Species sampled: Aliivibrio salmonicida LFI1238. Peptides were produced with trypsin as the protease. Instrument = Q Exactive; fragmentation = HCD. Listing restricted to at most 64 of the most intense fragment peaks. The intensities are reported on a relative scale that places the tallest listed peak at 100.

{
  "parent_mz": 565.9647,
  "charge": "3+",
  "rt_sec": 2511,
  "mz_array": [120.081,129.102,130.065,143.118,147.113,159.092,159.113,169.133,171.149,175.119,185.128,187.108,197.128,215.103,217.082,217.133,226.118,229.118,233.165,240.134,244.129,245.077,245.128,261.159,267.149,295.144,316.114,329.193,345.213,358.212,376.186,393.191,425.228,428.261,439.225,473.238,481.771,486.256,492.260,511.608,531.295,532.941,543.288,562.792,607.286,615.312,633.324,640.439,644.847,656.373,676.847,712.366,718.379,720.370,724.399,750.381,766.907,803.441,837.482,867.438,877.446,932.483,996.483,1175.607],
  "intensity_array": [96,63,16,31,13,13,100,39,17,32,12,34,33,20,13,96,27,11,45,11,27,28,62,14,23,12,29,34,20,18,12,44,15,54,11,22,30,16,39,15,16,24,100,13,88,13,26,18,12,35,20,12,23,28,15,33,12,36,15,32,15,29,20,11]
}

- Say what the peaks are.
  - 175.119: y1 +R
- 393.191: y3 +AM[+15.9949]
- 492.260: y4 +V
- 607.286: y5 +D
- 720.370: y6 +I
- 867.438: y7 +F
- 996.483: y8 +E
- 562.792: y9 2+ +K
- 676.847: y11 2+ +LD
- 750.381: y12 2+ +F
- 532.941: y13 3+ +P
- 197.128: b2 +VP
- 329.193: y3-CH4SO
- 428.261: y4-CH4SO
- 543.288: y5-CH4SO
- 295.144: y5-H2O 2+
- 656.373: y6-CH4SO
- 803.441: y7-CH4SO
- 932.483: y8-CH4SO
- 1175.607: y10-CH4SO
- 644.847: y11-CH4SO 2+
- 718.379: y12-CH4SO 2+
- 169.133: a2
- 358.212: int. PFL
- 376.186: int. FLD
- 473.238: int. PFLD
- 486.256: int. LDKE
- 120.081: imm F

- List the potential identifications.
  VPFLDKEFIDVAM[+15.9949]R
Probability: 99%
Close rivals: none